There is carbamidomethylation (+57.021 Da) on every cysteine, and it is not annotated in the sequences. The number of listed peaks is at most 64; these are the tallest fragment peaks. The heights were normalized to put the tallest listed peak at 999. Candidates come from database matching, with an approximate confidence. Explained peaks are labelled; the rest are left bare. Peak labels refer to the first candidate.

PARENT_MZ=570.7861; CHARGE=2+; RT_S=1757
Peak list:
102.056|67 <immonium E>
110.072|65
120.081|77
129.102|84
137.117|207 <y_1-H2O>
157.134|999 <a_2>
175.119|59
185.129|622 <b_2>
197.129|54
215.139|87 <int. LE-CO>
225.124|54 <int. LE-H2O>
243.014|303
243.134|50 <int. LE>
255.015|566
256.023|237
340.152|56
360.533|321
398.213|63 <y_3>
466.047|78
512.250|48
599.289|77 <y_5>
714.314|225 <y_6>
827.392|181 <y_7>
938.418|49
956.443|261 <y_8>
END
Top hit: ALELDSNNEK[Label:13C(6)15N(2)]
Assignment confidence: almost certain
Molecular formula: C40[13C]6H77N11[15N]2O20 | Calculated mass: 1139.5550 Da | Mass error: +2.3 ppm | Backbone bonds with an ion: 5 of 9 | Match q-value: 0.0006 | Source protein: Peptidyl-prolyl cis-trans isomerase FKBP4 (FKBP4, Q02790) | Observed mass: 1139.558 Da

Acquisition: Recorded for this sample: organism: Homo sapiens; hepatitis C virus; strain: Huh7.5; material: cell lysate streptavidin pull-down; extract: biotinylated proteins, streptavidin enrichment, in-gel trypsin digest. The digesting enzyme was trypsin. The mass spectrometer used was Q Exactive, with HCD as the fragmentation method.